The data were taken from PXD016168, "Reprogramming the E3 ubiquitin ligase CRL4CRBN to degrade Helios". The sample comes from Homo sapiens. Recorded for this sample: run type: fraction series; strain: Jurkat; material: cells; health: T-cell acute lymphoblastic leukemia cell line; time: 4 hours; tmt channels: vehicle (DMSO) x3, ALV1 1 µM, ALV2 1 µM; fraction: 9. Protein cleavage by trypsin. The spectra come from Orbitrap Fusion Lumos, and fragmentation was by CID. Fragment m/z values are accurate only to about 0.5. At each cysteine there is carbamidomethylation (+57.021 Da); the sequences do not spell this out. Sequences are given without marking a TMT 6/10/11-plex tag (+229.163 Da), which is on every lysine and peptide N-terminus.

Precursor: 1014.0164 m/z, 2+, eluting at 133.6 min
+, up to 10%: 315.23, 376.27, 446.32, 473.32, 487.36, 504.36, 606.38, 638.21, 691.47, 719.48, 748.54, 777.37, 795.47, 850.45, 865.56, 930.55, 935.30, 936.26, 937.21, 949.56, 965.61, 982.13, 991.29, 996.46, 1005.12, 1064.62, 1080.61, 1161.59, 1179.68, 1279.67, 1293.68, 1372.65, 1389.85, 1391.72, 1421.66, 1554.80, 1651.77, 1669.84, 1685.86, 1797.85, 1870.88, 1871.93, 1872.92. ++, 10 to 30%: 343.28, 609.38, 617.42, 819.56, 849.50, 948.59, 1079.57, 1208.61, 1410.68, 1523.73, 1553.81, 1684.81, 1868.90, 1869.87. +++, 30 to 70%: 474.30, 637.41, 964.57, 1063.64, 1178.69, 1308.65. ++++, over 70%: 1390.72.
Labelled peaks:
- a1, 315.23
- b1, 343.28
- y1, 376.27
- a2, 446.32
- b2, 474.30
- y2-NH3, 487.36
- y2, 504.36
- a3, 609.38
- y3, 617.42
- b3, 637.41
- b3 isotope, 638.21
- y4, 748.54
- y11++, 777.37
- y5, 819.56
- b5, 849.50
- b5 isotope, 850.45
- y6-H2O, 930.55
- y6, 948.59
- y6 isotope, 949.56
- b6, 964.57
- b6 isotope, 965.61
- parent-H2O++, 1005.12
- y7, 1063.64
- y7 isotope, 1064.62
- b7, 1079.57
- b7 isotope, 1080.61
- y8-NH3, 1161.59
- y8, 1178.69
- y8 isotope, 1179.68
- b8, 1208.61
- b9, 1279.67
- y9, 1293.68
- y10-H2O, 1372.65
- y10, 1390.72
- y10 isotope, 1391.72
- b10, 1410.68
- b11, 1523.73
- y11, 1553.81
- y11 isotope, 1554.80
- b12, 1651.77
- y12, 1684.81
- y12 isotope, 1685.86
Possible peptides:
#1 LMYPDDDEAMLQK	near certain, 99%
Mods: only the fixed ones
Intensity explained: 80%
Bonds covered: 12 of 12
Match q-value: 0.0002
From protein: Ankyrin repeat and LEM domain-containing protein 2 (ANKLE2, Q86XL3)
Measured neutral mass: 2026.018 Da